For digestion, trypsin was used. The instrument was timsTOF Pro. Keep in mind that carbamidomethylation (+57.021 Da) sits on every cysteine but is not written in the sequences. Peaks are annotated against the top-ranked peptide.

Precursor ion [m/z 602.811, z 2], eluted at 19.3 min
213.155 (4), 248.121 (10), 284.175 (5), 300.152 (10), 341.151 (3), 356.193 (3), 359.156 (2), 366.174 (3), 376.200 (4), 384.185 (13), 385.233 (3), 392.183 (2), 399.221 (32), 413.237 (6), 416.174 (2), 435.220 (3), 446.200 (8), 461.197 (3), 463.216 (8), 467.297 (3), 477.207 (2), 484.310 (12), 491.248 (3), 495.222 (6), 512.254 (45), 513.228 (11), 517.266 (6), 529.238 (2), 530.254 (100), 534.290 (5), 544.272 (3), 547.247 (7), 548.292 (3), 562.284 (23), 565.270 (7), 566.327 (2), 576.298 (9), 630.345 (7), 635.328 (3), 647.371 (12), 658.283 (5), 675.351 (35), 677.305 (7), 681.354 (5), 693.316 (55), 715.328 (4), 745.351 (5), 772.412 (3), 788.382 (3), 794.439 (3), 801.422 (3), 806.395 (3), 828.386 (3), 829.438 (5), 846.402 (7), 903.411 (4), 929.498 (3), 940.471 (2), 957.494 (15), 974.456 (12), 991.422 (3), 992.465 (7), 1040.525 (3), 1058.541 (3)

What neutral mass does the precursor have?
1203.607 Da, which is the difference m/z − 1.00728 multiplied by 2.

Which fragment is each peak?
- 248.12: y2
- 530.25: y5
- 693.32: y6
- 806.40: y7
- 992.47: y9
- 213.16: b2
- 399.22: b4
- 772.41: b7
- 829.44: b8
- 957.49: b9
- 1058.54: b10
- 359.16: y3-NH3
- 416.17: y4-NH3
- 513.23: y5-NH3
- 788.38: y7-H2O
- 903.41: y8-H2O
- 974.46: y9-H2O
- 940.47: b9-NH3
- 1040.53: b10-H2O
- 929.50: a9
- 300.15: IAD internal
- 384.19: PGQT internal
- 413.24: IADI internal
- 446.20: YPGQ internal
- 463.22: ADIY internal

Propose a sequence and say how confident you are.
{"VIADIYPGQTQ": 0.99}

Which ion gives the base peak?
Peak at m/z 530.254, assigned y5: the last 5 residues (PGQTQ), charge 1+.

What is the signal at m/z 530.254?
That peak, m/z 530.254, is y5: the last 5 residues (PGQTQ), charge 1+.

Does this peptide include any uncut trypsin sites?
It has none.